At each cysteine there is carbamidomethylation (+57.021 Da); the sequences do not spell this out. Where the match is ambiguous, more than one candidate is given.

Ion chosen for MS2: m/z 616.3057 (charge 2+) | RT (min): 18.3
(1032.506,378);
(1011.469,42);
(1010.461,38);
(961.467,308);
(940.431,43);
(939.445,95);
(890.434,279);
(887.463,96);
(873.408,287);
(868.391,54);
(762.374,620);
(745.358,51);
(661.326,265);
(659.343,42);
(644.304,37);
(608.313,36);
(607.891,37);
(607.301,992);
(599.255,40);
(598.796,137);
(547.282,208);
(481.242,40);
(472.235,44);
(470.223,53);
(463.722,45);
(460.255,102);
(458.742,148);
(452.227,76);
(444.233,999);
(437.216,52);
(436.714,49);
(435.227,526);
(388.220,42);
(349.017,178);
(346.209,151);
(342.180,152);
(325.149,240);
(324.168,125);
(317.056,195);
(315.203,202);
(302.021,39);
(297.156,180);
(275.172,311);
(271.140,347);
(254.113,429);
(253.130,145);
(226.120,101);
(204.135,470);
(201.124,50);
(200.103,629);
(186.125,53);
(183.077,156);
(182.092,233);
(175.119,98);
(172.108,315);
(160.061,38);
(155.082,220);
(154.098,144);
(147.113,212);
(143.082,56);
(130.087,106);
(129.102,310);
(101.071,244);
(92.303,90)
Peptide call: QAAAQTNSNAAGK (99%)
PTMs: none; Elemental formula: C48H82N18O20; Explained intensity: 69%; Cleavages seen: 11 of 12; Observed mass: 1230.597 Da; Order not fixed by the main ion series: Q1-A2
Marked peaks: {"a1": 101.07, "y1-18": 129.10, "y1-17": 130.09, "internal-AA": 143.08, "y1": 147.11, "a2": 172.11, "b2-18": 182.09, "b2-17": 183.08, "y2-18": 186.13, "b2": 200.10, "y2": 204.14, "b3-18": 253.13, "b3-17": 254.11, "b3": 271.14, "y3": 275.17, "b4-18": 324.17, "b4-17": 325.15, "b4": 342.18, "y4": 346.21, "y9-18^2": 436.71, "y9-18^2 M+1": 437.22, "b5-18": 452.23, "y5": 460.26, "y10-18^2": 472.24, "y10^2": 481.24, "y6": 547.28, "precursor-18^2": 607.30, "y7-17": 644.30, "y7": 661.33, "y8-17": 745.36, "y8": 762.37, "b9-18": 868.39, "y9-17": 873.41, "y9": 890.43, "y10": 961.47, "b11-18": 1010.46, "b11-18 M+1": 1011.47, "y11": 1032.51}

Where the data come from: Sample: Mus musculus. The sample: strain: CT26; tumor type: colorectal cancer; extract: membrane-enriched fraction. The digesting enzyme was trypsin. Instrument: Q Exactive (fragmentation by HCD).